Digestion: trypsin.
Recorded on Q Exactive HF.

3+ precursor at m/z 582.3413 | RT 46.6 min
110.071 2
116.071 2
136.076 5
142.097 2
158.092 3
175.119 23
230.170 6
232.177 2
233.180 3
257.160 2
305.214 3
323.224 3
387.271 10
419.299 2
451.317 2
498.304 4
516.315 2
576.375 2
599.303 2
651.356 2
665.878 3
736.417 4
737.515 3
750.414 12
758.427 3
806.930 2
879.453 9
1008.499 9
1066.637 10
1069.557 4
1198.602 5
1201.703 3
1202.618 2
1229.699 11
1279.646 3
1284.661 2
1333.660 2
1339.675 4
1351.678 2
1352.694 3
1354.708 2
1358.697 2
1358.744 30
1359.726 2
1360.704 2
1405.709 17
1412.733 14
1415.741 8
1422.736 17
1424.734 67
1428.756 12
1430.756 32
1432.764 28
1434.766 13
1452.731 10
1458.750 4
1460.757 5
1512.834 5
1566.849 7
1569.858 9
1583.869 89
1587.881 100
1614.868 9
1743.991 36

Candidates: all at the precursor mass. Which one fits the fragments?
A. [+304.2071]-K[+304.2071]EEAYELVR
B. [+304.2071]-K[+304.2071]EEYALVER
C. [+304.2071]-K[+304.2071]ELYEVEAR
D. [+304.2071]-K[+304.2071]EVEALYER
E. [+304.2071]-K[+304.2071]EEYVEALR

A fits best. The counts of b and y ions that match are 12 for A, 8 for B, 4 for C, 5 for D and 6 for E.

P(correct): 99%
Ions assigned:
- b6, 1358.744
- y1, 175.119
- y6, 750.414
- b5, 1229.699
- b4, 1066.637
- y3, 387.271
- y7, 879.453
- y8, 1008.499
- Imm-Y, 136.076
- b3²⁺, 498.304
- b7²⁺, 736.417
- whole tag, 305.214
- b1, 737.515
- y1-NH3, 158.092
- a5, 1201.703
- y2-NH3, 257.160
- y4, 516.315